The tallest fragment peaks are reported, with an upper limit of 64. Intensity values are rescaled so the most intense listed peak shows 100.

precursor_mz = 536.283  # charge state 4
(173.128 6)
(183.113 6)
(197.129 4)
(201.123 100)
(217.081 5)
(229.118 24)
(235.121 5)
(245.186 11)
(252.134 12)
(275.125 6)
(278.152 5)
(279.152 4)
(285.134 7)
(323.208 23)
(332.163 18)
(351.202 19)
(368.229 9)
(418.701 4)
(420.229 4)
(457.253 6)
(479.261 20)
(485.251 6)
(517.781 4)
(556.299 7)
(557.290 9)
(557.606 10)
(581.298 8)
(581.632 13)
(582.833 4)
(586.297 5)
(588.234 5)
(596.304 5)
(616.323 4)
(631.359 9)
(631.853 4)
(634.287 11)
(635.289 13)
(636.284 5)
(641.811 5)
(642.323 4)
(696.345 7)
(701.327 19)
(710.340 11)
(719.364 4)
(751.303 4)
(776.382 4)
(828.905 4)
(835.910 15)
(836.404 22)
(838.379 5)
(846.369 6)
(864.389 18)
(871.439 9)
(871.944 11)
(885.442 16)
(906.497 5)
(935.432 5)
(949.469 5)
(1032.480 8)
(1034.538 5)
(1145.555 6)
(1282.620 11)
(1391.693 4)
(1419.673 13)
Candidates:
1) LSFHTDYPALHHPPGVQLL, secure
Elemental formula: C101H148N26O26 | Bonds covered: 12 of 18 | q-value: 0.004 | From protein: Gamma-butyrobetaine dioxygenase (BBOX1, O75936) | Position in protein: 199-217 | Taxon: Homo sapiens | Precursor neutral mass: 2141.103 Da
Annotation: 245.186 (y2) | 201.123 (b2) | 485.251 (b4) | 586.297 (b5) | 701.327 (b6) | 864.389 (b7) | 1032.480 (b9) | 1145.555 (b10) | 1282.620 (b11) | 641.811 (b11^2+) | 1419.673 (b12) | 710.340 (b12^2+) | 835.910 (b15^2+) | 557.606 (b15^3+) | 885.442 (b16^2+) | 949.469 (b17^2+) | 582.833 (y11-NH3^2+) | 631.359 (y12-NH3^2+) | 183.113 (b2-H2O) | 846.369 (b7-H2O) | 173.128 (a2) | 457.253 (a4) | 1391.693 (a12) | 217.081 (int(TD)) | 235.121 (int(HP)) | 252.134 (int(PPG)) | 275.125 (int(HH)) | 285.134 (int(FH)) | 351.202 (int(PPGV)) | 479.261 (int(PPGVQ)) | 556.299 (int(PALHH)) | 836.404 (b15^2+ isotope)

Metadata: The sample under study is from Homo sapiens. Peptides were produced with trypsin as the protease. Data were collected with HCD fragmentation on Q Exactive HF.